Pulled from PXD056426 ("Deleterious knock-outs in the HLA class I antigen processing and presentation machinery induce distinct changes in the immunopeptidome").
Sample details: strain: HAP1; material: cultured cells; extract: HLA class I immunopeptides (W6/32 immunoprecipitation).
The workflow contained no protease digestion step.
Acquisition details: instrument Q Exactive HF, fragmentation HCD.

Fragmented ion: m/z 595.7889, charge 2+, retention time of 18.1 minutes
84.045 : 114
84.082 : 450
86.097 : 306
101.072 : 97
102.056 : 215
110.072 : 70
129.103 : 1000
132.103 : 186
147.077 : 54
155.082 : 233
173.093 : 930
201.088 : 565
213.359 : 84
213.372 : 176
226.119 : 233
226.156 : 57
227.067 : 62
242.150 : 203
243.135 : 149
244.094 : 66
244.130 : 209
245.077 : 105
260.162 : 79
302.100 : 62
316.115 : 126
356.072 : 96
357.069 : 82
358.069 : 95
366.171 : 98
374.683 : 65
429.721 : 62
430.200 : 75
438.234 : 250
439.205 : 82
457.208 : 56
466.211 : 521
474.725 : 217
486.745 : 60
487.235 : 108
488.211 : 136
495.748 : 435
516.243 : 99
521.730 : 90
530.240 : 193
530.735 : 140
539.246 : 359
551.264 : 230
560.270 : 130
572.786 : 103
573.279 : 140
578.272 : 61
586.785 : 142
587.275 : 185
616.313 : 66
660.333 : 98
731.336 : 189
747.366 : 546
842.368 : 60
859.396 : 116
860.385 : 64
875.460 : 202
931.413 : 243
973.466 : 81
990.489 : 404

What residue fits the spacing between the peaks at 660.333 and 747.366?
Gap: 87.033 | Match: serine (S) | Residue mass: 87.032

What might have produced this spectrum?
AEDKSREDQL - 99%

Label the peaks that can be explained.
imm E-H2O	84.045
imm K-NH3	84.082
imm L/I	86.097
imm Q	101.072
imm E	102.056
y1	132.103
a2	173.093
b2	201.088
int(ED-H2O)	227.067
y2-H2O	242.150
y2-NH3	243.135
int(DQ)	244.094
int(DK)	244.130
int(ED)	245.077
y2	260.162
b3	316.115
y7-NH3++	429.721
y7++	438.234
b8-H2O++	457.208
b8++	466.211
y8-H2O++	486.745
y8-NH3++	487.235
int(SRED)	488.211
y8++	495.748
b9-NH3++	521.730
b9++	530.240
y9-H2O++	551.264
y9++	560.270
precursor-H2O++	586.785
precursor-NH3++	587.275
y5	660.333
y6	747.366
y7	875.460
b8	931.413
y8-NH3	973.466
y8	990.489

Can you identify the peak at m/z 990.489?
m/z 990.489 corresponds to y8, i.e. the last 8 residues (DKSREDQL), charge 1+.

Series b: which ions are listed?
b2, b3, b8 and b9.

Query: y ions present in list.
y1, y2, y5, y6, y7, y8 and y9.

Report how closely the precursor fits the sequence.
We calculate m/z 595.7860, so the error is +4.8 ppm.